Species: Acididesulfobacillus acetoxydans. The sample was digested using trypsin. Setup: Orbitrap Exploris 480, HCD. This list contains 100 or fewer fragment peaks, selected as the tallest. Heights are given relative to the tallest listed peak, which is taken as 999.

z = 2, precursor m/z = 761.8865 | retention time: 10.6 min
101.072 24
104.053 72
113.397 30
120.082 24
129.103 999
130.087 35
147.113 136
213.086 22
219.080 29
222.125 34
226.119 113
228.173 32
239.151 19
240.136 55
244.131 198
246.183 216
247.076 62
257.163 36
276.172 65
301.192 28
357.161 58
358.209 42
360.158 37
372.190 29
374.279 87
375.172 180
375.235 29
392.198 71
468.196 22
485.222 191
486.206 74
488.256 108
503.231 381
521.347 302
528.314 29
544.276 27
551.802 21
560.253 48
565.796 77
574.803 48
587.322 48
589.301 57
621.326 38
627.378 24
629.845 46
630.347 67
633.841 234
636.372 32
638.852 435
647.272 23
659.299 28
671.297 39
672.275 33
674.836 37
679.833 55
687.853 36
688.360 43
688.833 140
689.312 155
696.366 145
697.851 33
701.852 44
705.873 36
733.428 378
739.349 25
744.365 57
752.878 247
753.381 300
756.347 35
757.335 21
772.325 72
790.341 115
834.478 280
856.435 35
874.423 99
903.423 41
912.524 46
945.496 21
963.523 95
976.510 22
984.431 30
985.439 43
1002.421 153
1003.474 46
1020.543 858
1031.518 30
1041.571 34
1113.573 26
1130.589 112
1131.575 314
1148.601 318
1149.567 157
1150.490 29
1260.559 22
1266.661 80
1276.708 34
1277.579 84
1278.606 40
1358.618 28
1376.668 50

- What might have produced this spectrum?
  MDKQGETPDFKVK - 0.99

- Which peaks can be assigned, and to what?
  147.113: y1 | 246.183: y2 | 374.279: y3 | 521.347: y4 | 636.372: y5 | 733.428: y6 | 834.478: y7 | 963.523: y8 | 1020.543: y9 | 1148.601: y10 | 574.803: y10++ | 1276.708: y11 | 638.852: y11++ | 696.366: y12++ | 247.076: b2 | 375.172: b3 | 503.231: b4 | 560.253: b5 | 790.341: b7 | 1002.421: b9 | 1277.579: b11 | 1376.668: b12 | 688.833: b12++ | 129.103: y1-H2O | 130.087: y1-NH3 | 228.173: y2-H2O | 358.209: y6-H2O++ | 1130.589: y10-H2O | 1131.575: y10-NH3 | 565.796: y10-H2O++ | 629.845: y11-H2O++ | 687.853: y12-NH3++ | 357.161: b3-H2O | 485.222: b4-H2O | 486.206: b4-NH3 | 672.275: b6-NH3 | 1260.559: b11-NH3 | 679.833: b12-H2O++ | 219.080: a2 | 752.878: p-H2O++ | 213.086: internal PD | 244.131: internal DK | 257.163: internal KQ | 276.172: internal FK | 360.158: internal PDF | 372.190: internal DKQ | 488.256: internal PDFK | 587.322: internal PDFKV | 101.072: imm Q | 104.053: imm M | 120.082: imm F | 630.347: y11-H2O++ M+1 | 688.360: y12-NH3++ M+1 | 753.381: p-H2O++ M+1

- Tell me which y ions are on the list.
  y1, y2, y3, y4, y5, y6, y7, y8, y9, y10, y11 and y12.